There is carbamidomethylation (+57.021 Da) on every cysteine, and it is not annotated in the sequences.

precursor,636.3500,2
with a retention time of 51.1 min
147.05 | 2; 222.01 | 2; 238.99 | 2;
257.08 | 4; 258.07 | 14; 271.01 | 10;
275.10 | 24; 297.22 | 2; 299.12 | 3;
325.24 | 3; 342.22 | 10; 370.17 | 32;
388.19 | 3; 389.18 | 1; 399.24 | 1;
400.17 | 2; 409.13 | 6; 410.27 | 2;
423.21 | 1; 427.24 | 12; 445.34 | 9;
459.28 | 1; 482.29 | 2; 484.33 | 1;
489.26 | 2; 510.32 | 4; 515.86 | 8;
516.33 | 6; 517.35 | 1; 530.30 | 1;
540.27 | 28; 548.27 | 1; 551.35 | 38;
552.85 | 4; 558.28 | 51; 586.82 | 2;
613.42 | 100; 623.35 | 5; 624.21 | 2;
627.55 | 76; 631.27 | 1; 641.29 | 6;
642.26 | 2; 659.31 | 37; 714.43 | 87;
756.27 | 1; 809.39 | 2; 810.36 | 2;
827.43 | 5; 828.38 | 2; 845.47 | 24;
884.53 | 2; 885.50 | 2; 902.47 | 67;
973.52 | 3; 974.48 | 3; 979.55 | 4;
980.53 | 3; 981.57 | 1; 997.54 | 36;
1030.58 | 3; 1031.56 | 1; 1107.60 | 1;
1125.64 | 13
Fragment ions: 275.10 [y2 +QK] | 388.19 [y3 +I] | 445.34 [y4 +G] | 516.33 [y5 +A] | 613.42 [y6 +P] | 714.43 [y7 +T] | 845.47 [y8 +M] | 902.47 [y9 +G] | 973.52 [y10 +A] | 1030.58 [y11 +G] | 515.86 [y11 2+] | 551.35 [y12 2+ +A] | 299.12 [b4] | 370.17 [b5 +A] | 427.24 [b6 +G] | 558.28 [b7 +M] | 659.31 [b8 +T] | 997.54 [b12] | 1125.64 [b13 +Q] | 257.08 [y2-H2O] | 258.07 [y2-NH3] | 409.13 [b6-H2O] | 540.27 [b7-H2O] | 641.29 [b8-H2O] | 809.39 [b10-H2O] | 979.55 [b12-H2O] | 1107.60 [b13-H2O] | 342.22 [a5] | 627.55 [parent-H2O 2+] | 517.35 [y5 13C] | 642.26 [b8-H2O 13C] | 1031.56 [y11 13C]
ID: VAAGAGMTPAGIQK
Assignment confidence: 99%
Could also be: -
Molecular formula: C54H94N16O17S
Precursor error: +11.9 ppm
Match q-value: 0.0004
Species: Desulfococcus multivorans
Order not shown by the fragments: V1-A2

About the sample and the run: This one is from Desulfococcus multivorans DSM 2059. Experimental condition: strain: 1be1 (DSM 2059); material: cells; extract: whole-cell lysate, tryptic digest (soluble proteins, shotgun). Proteins were subjected to digestion with trypsin. Instrument: Bruker Daltonics amaZon series. Expect fragment mass errors of up to 0.5 m/z.